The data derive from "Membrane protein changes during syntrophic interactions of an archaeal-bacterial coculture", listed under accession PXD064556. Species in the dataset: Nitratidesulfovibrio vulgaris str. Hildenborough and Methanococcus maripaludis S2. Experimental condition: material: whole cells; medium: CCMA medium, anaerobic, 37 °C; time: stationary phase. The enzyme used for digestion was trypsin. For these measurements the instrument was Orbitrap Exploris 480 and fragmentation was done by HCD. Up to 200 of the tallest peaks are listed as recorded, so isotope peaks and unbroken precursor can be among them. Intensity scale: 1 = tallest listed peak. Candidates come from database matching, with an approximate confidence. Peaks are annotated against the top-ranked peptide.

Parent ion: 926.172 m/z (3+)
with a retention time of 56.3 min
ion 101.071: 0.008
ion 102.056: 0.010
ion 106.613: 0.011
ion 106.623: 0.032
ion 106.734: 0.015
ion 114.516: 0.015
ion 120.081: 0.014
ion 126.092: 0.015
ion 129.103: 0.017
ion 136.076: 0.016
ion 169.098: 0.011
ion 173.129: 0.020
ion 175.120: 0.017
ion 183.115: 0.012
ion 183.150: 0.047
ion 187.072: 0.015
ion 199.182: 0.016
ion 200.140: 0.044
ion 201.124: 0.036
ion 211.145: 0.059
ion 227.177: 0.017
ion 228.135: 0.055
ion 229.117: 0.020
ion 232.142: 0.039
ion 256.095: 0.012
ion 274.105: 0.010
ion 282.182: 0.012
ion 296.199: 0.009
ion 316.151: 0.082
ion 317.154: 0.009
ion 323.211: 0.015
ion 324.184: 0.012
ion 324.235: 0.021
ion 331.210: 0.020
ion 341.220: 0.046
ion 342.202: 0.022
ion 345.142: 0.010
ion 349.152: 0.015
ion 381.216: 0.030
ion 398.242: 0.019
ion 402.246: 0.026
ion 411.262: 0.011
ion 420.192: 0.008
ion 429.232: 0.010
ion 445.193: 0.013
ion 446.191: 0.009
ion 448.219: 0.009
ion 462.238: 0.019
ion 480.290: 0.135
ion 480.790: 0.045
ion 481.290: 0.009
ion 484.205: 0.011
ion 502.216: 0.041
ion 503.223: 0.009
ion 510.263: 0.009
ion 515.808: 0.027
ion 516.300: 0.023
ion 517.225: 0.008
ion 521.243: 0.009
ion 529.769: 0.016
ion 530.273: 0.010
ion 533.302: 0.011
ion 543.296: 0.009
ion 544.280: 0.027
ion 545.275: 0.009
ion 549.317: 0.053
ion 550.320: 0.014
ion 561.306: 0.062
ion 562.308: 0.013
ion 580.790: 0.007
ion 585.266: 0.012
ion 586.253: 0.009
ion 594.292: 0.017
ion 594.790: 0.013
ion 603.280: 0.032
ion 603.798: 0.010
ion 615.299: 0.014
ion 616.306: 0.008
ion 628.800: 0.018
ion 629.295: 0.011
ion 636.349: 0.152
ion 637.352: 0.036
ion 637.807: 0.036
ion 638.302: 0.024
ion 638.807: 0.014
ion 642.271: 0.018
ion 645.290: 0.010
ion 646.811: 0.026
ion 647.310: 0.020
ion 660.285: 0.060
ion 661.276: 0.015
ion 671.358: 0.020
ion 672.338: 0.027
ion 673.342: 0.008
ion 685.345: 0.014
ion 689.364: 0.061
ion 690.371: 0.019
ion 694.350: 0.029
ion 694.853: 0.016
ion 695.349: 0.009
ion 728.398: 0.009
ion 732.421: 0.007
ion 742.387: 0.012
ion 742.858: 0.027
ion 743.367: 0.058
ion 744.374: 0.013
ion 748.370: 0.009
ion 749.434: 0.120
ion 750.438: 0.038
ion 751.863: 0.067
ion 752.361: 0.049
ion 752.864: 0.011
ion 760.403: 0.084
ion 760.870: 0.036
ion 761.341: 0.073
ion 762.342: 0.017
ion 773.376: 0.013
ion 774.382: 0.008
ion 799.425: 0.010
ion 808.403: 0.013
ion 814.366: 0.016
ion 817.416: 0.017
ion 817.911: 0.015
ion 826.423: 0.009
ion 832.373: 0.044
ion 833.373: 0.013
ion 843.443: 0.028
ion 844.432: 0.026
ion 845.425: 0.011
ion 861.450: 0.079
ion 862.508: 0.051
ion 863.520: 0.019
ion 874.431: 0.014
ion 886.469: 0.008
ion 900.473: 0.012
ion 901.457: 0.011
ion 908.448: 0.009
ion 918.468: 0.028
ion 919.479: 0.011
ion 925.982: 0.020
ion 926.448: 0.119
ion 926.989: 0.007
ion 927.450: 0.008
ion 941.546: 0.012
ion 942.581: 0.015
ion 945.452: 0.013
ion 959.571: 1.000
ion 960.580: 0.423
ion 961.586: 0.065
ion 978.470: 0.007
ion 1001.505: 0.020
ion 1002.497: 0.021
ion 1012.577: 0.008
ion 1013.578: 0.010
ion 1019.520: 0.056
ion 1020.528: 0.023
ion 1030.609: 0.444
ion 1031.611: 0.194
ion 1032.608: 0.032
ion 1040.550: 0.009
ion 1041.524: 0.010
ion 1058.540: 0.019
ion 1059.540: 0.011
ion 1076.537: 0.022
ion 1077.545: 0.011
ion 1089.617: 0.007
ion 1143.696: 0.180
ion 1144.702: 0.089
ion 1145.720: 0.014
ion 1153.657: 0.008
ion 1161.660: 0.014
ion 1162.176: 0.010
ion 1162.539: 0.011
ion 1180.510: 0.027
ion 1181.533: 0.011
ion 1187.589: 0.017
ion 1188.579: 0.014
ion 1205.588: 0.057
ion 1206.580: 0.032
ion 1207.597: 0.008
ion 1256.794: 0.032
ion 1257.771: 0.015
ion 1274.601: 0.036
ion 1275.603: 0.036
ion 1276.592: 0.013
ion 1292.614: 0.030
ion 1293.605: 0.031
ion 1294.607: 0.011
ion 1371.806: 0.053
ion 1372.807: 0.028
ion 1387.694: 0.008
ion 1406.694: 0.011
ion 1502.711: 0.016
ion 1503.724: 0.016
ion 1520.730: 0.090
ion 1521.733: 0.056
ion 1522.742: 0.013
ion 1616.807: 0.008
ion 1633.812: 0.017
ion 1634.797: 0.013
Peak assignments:
175.120 y1
232.142 y2
331.210 y3
402.246 y4
549.317 y5
636.349 y6
749.434 y7
959.571 y9
480.290 y9^2
1030.609 y10
515.808 y10^2
1143.696 y11
1371.806 y13
228.135 b2
341.220 b3
398.242 b4
561.306 b5
689.364 b6
760.403 b7
861.450 b8
918.468 b9
1019.520 b10
1076.537 b11
1205.588 b12
1292.614 b13
1520.730 b15
1633.812 b16
1013.578 y10-NH3
323.211 b3-H2O
381.216 b4-NH3
543.296 b5-H2O
544.280 b5-NH3
671.358 b6-H2O
672.338 b6-NH3
742.387 b7-H2O
843.443 b8-H2O
844.432 b8-NH3
1001.505 b10-H2O
1002.497 b10-NH3
1058.540 b11-H2O
1274.601 b13-H2O
1387.694 b14-H2O
1502.711 b15-H2O
101.071 a1
200.140 a2
169.098 int(AP)
173.129 int(SL-CO)
183.115 int(SL-H2O)
183.150 int(PL-CO)
187.072 int(GE)
199.182 int(LL-CO)
201.124 int(SL)
211.145 int(PL)
227.177 int(LL)
256.095 int(GES-H2O)
274.105 int(GES)
282.182 int(LAP)
316.151 int(SLD)
342.202 int(LDL)
345.142 int(GTGE)
349.152 int(GYQ)
411.262 int(PLLS)
420.192 int(GYQA)
445.193 int(ESLD)
462.238 int(IGYQ)
102.056 immonium E
120.081 immonium F
136.076 immonium Y
317.154 int(SLD)+i
480.790 y9^2+i
481.290 y9^2+2i
550.320 y5+i
562.308 b5+i
637.352 y6+i
673.342 b6-NH3+i
690.371 b6+i
750.438 y7+i
919.479 b9+i
960.580 y9+i
961.586 y9+2i
1020.528 b10+i
1031.611 y10+i
1032.608 y10+2i
1059.540 b11-H2O+i
1077.545 b11+i
1144.702 y11+i
1275.603 b13-H2O+i
1372.807 y13+i
1503.724 b15-H2O+i
1521.733 b15+i
1522.742 b15+2i
Hits:
  QVIGYQATGTGESLDLLAPLLSFAVGR: 99%
Chemical formula: C125H202N32O39
Backbone bonds with an ion: 24 of 26
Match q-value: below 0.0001
Protein match: Rhodanese-like domain protein (DVU_1368, Q72CB5)
Protein positions: 378-404
Order taken from the database: Q1-V2, P19-L20